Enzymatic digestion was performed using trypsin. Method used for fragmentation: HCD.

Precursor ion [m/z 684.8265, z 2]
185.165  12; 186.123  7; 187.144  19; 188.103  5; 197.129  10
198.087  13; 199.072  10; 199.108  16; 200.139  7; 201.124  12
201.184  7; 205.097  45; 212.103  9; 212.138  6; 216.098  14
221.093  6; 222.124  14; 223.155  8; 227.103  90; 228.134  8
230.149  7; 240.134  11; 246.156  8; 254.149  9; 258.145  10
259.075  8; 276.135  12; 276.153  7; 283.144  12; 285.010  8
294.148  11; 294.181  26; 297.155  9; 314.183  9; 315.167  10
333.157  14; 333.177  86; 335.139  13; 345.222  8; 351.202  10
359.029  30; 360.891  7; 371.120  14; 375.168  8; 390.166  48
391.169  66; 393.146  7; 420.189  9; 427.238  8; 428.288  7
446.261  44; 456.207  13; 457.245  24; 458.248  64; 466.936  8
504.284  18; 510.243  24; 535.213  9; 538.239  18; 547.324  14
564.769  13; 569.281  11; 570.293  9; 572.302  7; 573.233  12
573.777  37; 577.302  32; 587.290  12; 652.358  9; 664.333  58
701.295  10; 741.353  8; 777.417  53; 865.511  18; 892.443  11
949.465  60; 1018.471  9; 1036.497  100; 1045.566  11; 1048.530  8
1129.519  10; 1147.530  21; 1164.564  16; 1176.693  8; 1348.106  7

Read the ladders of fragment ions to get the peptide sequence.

The precursor appears at m/z 684.8265 with charge 2+; its neutral mass is 1367.638 Da.

y series, read from the C-terminus, beginning at water plus a proton (19.018):
y2 276.153: +257.135 = tentatively A + W, or E + K, or R + T, order unknown
y3 333.177: +57.024 = G
y4 446.261: +113.084 = L/I
y5 577.302: +131.041 = M
y6 664.333: +87.031 = S
y7 777.417: +113.084 = L/I
y8 892.443: +115.026 = D
y9 949.465: +57.022 = G
y11 1164.564: +215.099 = tentatively N + T, or Q + S, order unknown
The last y ion falls 204.08 short of MH+, which corresponds to tentatively F + G, order unknown

Here is the b series, read from the N-terminus and starting from a proton (1.007):
b2 205.097: +204.090 = tentatively F + G, order unknown
b3 333.157: +128.060 = Q
b4 420.189: +87.032 = S

Sequence with mass gaps: [204.090 Da]QSGDLSMLG[257.135 Da]. L stands for leucine or isoleucine, which have the same mass.

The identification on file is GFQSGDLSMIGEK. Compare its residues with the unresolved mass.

204.090 Da is GF, whose residues add up to 204.090.
257.135 Da is EK, whose residues add up to 257.138.
The whole peptide comes to 1367.639 Da, against 1367.638 measured.

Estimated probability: 0.99
Assignments:
276.153 y2
333.177 y3
446.261 y4
577.302 y5
664.333 y6
777.417 y7
892.443 y8
949.465 y9
1164.564 y11
205.097 b2
333.157 b3
420.189 b4
258.145 y2-H2O
315.167 y3-H2O
510.243 y10-NH3^2
1147.530 y11-NH3
573.777 y11-H2O^2
1018.471 b10-H2O
188.103 internal QS-CO
198.087 internal QS-H2O
201.124 internal LS
216.098 internal QS
276.135 internal FQ